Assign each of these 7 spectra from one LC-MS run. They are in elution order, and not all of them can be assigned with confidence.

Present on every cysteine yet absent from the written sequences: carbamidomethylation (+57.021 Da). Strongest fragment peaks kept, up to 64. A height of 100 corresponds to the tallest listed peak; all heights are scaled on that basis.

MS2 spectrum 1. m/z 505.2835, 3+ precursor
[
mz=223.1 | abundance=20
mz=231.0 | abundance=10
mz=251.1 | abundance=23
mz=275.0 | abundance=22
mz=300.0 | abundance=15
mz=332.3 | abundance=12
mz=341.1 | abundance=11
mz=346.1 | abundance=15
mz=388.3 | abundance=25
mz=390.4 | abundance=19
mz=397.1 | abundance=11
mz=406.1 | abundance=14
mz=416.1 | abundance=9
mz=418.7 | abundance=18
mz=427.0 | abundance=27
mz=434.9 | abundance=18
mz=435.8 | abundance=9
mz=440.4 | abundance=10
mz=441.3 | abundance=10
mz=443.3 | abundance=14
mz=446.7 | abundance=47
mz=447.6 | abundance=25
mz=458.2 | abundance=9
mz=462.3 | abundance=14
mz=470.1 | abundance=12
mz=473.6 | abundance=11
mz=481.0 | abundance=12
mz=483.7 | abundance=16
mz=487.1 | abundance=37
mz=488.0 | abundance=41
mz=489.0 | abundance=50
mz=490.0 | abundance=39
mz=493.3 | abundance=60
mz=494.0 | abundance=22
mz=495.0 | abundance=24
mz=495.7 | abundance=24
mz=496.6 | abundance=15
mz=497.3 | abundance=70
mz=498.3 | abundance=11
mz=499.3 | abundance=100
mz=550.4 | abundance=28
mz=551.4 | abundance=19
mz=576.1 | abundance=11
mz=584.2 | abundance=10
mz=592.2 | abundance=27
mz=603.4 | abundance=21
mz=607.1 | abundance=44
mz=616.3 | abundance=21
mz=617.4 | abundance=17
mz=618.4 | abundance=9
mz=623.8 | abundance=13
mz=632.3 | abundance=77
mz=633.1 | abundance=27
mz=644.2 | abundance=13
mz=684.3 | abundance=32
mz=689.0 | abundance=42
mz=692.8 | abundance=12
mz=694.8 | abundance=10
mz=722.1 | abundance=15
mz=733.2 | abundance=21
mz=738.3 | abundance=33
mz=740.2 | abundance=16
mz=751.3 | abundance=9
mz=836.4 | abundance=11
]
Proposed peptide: HIIGEKDEFIGKK [very high]
Backbone bonds with an ion: 8 of 12
Marked peaks: 499.3 [p-H2O^3], 632.3 [y11^2], 689.0 [y12^2], 684.3 [b12^2], 592.2 [y5 or b10^2], 251.1 [b2], 275.0 [y2], 223.1 [a2 or y4^2], 418.7 [y7^2], 346.1 [b3-H2O], 332.3 [y3], 576.1 [y10^2], 836.4 [y7], 397.1 [b7^2]

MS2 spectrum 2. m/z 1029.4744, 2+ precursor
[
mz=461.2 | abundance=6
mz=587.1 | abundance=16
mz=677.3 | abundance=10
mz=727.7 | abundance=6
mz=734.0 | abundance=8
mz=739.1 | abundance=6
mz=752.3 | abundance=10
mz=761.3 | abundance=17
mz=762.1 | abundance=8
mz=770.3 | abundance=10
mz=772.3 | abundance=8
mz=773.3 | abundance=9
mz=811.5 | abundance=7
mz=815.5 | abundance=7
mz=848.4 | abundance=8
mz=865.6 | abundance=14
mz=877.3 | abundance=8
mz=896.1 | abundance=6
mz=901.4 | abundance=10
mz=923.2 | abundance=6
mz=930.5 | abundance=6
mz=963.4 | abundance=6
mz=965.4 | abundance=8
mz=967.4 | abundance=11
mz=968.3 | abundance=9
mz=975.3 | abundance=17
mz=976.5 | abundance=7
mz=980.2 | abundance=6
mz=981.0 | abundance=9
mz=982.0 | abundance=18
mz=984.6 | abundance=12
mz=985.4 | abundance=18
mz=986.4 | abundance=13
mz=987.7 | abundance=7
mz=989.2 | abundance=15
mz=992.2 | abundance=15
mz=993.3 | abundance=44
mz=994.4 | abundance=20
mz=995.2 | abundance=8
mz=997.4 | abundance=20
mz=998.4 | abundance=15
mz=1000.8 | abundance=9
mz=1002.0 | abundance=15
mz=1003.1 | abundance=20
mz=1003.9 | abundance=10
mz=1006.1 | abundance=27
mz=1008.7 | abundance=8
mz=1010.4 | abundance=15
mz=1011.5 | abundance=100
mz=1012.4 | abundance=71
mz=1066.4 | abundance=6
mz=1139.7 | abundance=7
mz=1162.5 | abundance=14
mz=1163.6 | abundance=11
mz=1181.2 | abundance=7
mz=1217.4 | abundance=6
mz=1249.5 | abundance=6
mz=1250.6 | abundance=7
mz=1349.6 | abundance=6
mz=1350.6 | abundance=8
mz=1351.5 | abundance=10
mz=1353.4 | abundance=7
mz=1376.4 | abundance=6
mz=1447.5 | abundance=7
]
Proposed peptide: AQEVM[+15.9949]M[+15.9949]SSGIDTESVATAAK [high]
Backbone bonds with an ion: 6 of 19
Marked peaks: 865.6 [y17^2], 1162.5 [y12], 1163.6 [y12 13C], 877.3 [y9], 461.2 [y5], 1249.5 [y13], 1066.4 [b10]

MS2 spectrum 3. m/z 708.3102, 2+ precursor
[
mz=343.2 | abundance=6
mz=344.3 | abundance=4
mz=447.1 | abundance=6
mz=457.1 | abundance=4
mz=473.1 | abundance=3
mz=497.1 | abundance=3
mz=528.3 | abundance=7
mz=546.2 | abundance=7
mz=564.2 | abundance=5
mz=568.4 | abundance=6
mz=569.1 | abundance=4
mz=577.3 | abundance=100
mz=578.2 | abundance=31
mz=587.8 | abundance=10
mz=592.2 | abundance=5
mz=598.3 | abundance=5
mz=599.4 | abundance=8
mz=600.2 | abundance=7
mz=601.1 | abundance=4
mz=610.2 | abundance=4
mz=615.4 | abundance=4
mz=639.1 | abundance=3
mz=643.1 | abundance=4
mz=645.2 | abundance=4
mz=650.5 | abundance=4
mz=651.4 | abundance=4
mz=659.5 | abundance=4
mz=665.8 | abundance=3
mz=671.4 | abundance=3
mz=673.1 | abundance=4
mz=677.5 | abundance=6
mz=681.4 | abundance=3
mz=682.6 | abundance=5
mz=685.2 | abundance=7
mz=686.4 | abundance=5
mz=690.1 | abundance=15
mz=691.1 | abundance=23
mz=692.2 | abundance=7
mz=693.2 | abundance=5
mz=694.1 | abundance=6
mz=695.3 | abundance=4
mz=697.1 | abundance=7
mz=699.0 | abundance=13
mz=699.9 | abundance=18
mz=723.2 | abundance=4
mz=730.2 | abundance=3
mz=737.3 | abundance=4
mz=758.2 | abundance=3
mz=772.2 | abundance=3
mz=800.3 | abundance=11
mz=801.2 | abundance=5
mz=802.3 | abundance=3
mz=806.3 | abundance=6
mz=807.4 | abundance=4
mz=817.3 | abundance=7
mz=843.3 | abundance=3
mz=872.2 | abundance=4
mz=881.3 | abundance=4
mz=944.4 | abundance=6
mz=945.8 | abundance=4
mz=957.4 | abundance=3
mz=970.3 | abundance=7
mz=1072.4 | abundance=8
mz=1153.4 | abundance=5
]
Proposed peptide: no reliable match

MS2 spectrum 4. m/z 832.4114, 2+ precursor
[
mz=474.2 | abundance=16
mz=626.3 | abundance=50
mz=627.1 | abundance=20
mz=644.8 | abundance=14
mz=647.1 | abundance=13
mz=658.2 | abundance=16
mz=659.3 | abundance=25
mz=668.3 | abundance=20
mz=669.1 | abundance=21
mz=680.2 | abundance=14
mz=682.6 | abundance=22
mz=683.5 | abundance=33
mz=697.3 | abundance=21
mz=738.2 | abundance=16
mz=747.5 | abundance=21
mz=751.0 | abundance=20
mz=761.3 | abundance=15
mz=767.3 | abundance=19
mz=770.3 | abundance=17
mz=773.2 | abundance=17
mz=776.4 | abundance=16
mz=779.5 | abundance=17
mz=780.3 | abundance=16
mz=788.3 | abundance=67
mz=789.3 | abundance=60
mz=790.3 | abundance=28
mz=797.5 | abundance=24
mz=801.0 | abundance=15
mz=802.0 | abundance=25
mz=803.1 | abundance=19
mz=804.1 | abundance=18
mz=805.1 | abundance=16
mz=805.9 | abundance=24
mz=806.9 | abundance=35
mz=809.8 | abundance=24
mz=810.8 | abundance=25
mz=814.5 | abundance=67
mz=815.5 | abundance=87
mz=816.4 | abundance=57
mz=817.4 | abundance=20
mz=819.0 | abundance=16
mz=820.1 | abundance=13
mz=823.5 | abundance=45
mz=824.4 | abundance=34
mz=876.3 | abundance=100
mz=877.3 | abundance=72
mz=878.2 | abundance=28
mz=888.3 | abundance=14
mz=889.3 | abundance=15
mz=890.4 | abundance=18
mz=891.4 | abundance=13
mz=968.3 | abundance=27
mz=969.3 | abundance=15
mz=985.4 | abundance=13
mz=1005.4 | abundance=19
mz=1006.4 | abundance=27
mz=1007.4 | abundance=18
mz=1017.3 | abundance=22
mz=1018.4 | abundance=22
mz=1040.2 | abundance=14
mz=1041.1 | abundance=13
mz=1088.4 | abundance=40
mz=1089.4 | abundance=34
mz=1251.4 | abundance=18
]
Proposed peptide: YPTTLAEDDALLADR [moderate]
Marked peaks: 823.5 [p-H2O^2], 1088.4 [y10], 1089.4 [y10 13C], 1006.4 [b9], 1017.3 [y9], 751.0 [y14^2], 1007.4 [b9 13C], 773.2 [y7], 474.2 [y4], 776.4 [b7], 658.2 [y6], 888.3 [y8], 647.1 [b6]

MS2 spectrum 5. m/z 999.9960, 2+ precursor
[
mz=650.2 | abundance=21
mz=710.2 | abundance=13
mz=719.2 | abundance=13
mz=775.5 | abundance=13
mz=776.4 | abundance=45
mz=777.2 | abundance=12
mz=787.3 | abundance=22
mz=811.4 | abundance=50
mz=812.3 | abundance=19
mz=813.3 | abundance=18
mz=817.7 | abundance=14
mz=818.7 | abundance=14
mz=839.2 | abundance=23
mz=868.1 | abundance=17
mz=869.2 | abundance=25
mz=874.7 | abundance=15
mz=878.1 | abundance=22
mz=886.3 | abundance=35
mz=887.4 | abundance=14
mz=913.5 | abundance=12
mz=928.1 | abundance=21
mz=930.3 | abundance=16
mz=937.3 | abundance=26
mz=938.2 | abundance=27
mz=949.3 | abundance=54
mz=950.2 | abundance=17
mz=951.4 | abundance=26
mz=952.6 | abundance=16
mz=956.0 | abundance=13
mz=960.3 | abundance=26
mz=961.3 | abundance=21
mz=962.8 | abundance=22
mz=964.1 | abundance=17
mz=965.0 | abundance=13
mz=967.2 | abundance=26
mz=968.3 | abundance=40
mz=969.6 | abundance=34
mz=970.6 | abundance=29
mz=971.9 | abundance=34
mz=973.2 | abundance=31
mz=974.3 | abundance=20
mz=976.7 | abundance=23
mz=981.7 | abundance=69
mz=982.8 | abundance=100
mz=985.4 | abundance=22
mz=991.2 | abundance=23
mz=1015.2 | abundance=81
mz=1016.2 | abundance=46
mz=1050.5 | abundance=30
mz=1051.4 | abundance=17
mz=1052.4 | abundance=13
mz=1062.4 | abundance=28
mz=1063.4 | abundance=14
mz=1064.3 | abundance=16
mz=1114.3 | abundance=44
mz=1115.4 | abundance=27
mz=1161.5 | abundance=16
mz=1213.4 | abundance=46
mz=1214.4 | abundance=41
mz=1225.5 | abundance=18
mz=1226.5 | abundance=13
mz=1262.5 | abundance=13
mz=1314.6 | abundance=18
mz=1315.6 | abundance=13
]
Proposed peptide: SHEILEEVITESDEGALK [high]
Backbone bonds with an ion: 4 of 17
Marked peaks: 949.3 [y9], 1050.5 [b9], 1062.4 [y10], 937.3 [b8], 991.2 [p-H2O^2], 1051.4 [b9 13C], 950.2 [y9 13C], 1161.5 [y11], 1063.4 [y10 13C], 1262.5 [b11-H2O], 719.2 [y7]

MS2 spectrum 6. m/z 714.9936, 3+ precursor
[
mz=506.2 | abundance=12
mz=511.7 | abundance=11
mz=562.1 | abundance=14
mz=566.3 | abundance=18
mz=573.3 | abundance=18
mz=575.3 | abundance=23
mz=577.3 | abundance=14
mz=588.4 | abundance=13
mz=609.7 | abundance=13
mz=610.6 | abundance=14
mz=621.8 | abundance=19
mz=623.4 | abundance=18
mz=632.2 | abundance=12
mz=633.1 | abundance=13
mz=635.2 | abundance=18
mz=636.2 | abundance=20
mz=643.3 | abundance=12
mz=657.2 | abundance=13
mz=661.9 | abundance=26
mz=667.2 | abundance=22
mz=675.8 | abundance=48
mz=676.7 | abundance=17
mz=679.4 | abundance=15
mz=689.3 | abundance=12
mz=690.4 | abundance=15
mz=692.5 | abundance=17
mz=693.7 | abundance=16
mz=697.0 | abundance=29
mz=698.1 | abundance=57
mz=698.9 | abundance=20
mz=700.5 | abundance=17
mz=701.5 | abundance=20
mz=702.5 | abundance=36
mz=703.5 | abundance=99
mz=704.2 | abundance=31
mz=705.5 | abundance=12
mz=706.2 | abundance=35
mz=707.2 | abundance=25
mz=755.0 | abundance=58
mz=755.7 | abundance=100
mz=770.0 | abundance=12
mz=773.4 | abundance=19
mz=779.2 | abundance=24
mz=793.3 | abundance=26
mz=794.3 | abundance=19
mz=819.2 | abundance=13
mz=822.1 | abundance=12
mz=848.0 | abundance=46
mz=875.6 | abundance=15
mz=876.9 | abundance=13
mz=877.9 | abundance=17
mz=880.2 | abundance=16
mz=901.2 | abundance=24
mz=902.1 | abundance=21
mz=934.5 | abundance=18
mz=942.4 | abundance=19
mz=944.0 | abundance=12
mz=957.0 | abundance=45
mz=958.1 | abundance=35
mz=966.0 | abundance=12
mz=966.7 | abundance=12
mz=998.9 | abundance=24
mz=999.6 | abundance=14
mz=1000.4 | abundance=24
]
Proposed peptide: VLNMEEGGAFTNSSAEDMLK [very high]
Backbone bonds with an ion: 12 of 19
Marked peaks: 755.0 [b15^2], 675.8 [b13^2], 706.2 [y6], 793.3 [y7], 998.9 [b19^2], 901.2 [b9], 575.3 [b11^2], 942.4 [b18^2], 621.8 [y11^2], 635.2 [y5], 880.2 [y8], 876.9 [b17^2], 657.2 [y12^2], 506.2 [y4], 632.2 [b12^2], 966.0 [y18^2]

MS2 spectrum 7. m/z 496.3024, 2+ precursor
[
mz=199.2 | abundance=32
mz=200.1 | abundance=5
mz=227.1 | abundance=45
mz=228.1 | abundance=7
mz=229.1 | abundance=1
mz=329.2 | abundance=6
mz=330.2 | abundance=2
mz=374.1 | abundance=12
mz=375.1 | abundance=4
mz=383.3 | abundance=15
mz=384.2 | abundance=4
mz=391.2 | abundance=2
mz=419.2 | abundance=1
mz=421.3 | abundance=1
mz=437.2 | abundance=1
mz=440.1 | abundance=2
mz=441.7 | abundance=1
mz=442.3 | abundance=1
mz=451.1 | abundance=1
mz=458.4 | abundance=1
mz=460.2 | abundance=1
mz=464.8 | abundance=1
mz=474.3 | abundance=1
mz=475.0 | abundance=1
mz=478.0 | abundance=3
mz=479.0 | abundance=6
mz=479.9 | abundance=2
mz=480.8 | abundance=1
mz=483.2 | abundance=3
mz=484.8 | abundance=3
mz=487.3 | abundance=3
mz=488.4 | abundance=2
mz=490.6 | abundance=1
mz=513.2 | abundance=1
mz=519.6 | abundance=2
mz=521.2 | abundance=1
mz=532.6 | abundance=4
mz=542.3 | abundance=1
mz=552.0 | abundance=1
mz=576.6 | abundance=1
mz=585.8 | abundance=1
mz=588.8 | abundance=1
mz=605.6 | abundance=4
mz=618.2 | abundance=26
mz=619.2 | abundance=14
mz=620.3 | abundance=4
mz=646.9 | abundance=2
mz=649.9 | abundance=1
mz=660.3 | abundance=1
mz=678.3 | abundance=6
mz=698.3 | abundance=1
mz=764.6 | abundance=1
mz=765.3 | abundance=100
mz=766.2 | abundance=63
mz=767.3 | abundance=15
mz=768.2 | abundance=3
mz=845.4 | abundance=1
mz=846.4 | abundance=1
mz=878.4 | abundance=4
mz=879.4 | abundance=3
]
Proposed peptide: ILFPNIFK [high]
Backbone bonds with an ion: 3 of 7
Marked peaks: 765.3 [y6], 766.2 [y6 13C], 227.1 [b2], 199.2 [a2], 618.2 [y5], 383.3 [y6^2], 374.1 [b3], 878.4 [y7], 375.1 [b3 13C], 487.3 [p-H2O^2]

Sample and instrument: The proteins underwent trypsin digestion. Note that fragmentation was by CID. Fragments were measured at unit resolution, so match them within 0.5 m/z.